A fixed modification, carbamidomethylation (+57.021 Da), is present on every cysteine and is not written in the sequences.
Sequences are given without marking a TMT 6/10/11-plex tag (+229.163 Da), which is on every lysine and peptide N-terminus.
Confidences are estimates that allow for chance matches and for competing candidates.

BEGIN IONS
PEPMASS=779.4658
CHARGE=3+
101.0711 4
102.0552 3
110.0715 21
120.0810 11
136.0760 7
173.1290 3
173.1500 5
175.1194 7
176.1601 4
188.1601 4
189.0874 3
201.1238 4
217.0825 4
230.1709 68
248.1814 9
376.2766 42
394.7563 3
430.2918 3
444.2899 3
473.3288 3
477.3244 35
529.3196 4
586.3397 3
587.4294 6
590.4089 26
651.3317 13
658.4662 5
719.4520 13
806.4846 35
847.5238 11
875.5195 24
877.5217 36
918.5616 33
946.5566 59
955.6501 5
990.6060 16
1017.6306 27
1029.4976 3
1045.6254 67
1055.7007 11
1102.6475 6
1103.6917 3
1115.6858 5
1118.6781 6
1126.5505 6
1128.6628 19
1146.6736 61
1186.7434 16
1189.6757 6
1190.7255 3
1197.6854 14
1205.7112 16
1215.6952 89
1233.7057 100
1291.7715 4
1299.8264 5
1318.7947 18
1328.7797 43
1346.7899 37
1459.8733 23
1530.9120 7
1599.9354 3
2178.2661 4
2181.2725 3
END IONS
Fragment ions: 376.2766 is y1 +K, 477.3244 is y2 +T, 590.4089 is y3 +L, 719.4520 is y4 +E, 806.4846 is y5 +S, 877.5217 is y6 +A, 990.6060 is y7 +L, 1103.6917 is y8 +L, 1190.7255 is y9 +S, 1291.7715 is y10 +T, 587.4294 is b1 +K, 658.4662 is b2 +A, 875.5195 is b4 +GC, 946.5566 is b5 +A, 1045.6254 is b6 +V, 1146.6736 is b7 +T, 1233.7057 is b8 +S, 1346.7899 is b9 +L, 1459.8733 is b10 +L, 1530.9120 is b11 +A, 1128.6628 is b7-H2O, 1215.6952 is b8-H2O, 1328.7797 is b9-H2O, 1599.9354 is b12-H2O, 847.5238 is a4, 918.5616 is a5, 1017.6306 is a6, 1118.6781 is a7, 1205.7112 is a8, 1318.7947 is a9, 173.1290 is int. VT-CO, 189.0874 is int. TS, 201.1238 is int. VT, 217.0825 is int. SE, 102.0552 is immonium E, 230.1709 is intact tag
Peptide call: KAGCAVTSLLASELTK [99%]
Modifications: only the fixed ones
Elemental formula: C94[13C]12H185N22[15N]3O30S
Calculated mass: 2335.3754 Da
Precursor mass error: +0.1 ppm
Bond coverage: 14 of 15
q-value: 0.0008
Protein match: Protein diaphanous homolog 1 (DIAPH1, O60610)
Observed mass: 2335.376 Da
Stretches of unproven order: G3-C4

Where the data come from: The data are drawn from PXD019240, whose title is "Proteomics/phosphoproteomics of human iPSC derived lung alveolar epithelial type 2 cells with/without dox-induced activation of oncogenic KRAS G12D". Organism: Homo sapiens. Recorded for this sample: strain: iPSC line with NKX2-1 GFP and SFTPC tdTomato reporters; material: iPSC-derived alveolar epithelial type 2 cells; genotype: doxycycline-inducible KRAS G12D in AAVS1; extract: whole proteome; tmt mix: doxycycline vs vehicle. enzyme=trypsin. Mass spectrometer: Q Exactive HF-X. Multiply charged fragments may be listed at their singly charged m/z, since the data were charge-deconvoluted.